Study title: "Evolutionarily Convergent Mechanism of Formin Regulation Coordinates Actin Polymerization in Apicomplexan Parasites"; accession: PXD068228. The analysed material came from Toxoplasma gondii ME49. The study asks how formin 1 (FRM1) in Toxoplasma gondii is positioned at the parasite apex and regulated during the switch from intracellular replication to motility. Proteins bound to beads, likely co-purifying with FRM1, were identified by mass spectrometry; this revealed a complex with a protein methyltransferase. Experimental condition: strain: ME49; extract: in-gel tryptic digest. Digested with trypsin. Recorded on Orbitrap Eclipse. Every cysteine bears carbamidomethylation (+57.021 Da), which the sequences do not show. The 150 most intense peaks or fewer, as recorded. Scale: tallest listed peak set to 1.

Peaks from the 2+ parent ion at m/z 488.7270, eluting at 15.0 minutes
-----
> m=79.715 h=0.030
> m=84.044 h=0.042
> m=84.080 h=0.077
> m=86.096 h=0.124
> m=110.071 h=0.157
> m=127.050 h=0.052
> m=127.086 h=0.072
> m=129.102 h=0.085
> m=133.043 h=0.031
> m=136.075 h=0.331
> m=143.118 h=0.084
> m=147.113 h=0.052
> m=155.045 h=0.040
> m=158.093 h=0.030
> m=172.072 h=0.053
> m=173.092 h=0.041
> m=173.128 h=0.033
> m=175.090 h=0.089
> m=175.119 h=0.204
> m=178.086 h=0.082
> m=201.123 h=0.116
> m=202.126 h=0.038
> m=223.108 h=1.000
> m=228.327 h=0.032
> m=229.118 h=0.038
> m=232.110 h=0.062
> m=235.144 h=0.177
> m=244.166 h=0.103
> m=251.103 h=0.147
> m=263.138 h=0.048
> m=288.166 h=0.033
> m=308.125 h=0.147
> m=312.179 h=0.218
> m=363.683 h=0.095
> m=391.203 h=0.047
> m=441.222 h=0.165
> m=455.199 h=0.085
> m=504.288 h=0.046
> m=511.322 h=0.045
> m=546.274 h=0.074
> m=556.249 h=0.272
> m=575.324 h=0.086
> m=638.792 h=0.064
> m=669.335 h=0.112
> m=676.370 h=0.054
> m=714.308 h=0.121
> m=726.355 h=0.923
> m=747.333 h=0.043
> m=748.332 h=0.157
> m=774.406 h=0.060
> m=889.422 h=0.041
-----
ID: SYGLDEHR
Certainty: 99%
Runners-up: none close
Elemental formula: C41H61N13O15 | Theoretical neutral mass: 975.4410 Da | Error: -1.6 ppm | Intensity explained: 66% | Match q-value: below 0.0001 | Taxon: Toxoplasma gondii | Neutral mass: 975.439 Da | Residues the ladder does not order: none
Fragment ions: y1 at 175.119, y2 at 312.179, y3 at 441.222, y4 at 556.249, y5 at 669.335, y6 at 726.355, y6^2+ at 363.683, y7 at 889.422, b2 at 251.103, b3 at 308.125, y1-17 at 158.093, a2 at 223.108, internal LD-28 at 201.123, internal LD at 229.118, Imm-E-18 at 84.044, Imm-L/I at 86.096, Imm-H at 110.071, Imm-Y at 136.075, internal LD-28 13C at 202.126
Probable co-eluting peptide: GNETALM(+15.99)PK, 2+, precursor 488.74. Ions: y1 at 147.113, b2 at 172.072, y2 at 244.166, y3 at 391.203, y4 at 504.288, y5 at 575.324, y6 at 676.370